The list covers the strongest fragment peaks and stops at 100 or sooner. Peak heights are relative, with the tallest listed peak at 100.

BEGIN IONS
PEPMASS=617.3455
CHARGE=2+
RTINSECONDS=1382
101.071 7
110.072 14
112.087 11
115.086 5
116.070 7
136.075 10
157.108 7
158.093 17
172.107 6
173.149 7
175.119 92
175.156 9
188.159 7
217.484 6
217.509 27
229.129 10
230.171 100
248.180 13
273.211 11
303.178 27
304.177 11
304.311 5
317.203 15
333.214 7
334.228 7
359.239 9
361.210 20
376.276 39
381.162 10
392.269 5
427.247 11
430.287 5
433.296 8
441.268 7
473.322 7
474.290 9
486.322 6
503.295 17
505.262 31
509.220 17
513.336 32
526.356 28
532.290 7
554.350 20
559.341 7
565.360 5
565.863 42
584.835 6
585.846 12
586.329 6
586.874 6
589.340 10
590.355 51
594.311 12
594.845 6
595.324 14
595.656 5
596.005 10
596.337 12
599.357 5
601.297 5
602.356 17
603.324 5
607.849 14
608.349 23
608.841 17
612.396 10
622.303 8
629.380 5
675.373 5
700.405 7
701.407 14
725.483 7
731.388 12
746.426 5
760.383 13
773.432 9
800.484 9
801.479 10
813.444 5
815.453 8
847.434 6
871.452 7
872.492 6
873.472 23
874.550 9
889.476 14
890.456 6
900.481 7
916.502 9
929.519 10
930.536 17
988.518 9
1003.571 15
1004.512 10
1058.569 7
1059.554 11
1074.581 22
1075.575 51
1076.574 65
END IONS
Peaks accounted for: y1 +R 175.119; y5 503.295; y7 +QE 760.383; y8 +I 873.472; b1 +[TMT6plex]-M 361.210; b2 +I 474.290; b3 +Q 602.356; b4 +E 731.388; b6 +GT 889.476; b7 +V 988.518; b8 +A 1059.554; y1-H2O 157.108; y1-NH3 158.093; y2-NH3 229.129; b6-H2O 871.452; a1 333.214; precursor-H2O++ 608.349; precursor-NH3++ 608.841; immonium Q 101.071; immonium R-NH3 112.087; tag ion 230.171
Best match: [TMT6plex]-MIQEGTVAR - 0.99
Mods: a TMT 6/10/11-plex tag on the N-terminus; Formula: C49[13C]4H93N14[15N]O16S; Monoisotopic mass: 1232.6750 Da; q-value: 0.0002; From protein: Multimerin 2 (Mmrn2, A0A8I6GHU7); Protein's organism: Rattus norvegicus; Observed mass: 1232.676 Da

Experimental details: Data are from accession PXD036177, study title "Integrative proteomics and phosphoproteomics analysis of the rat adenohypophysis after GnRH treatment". Species of origin: Rattus norvegicus. Conditions of this sample: material: adenohypophysis; multiplexed conditions: negative control and GnRH (gonadorelin) treated. The protease here was trypsin. These are HCD spectra acquired on Q Exactive HF.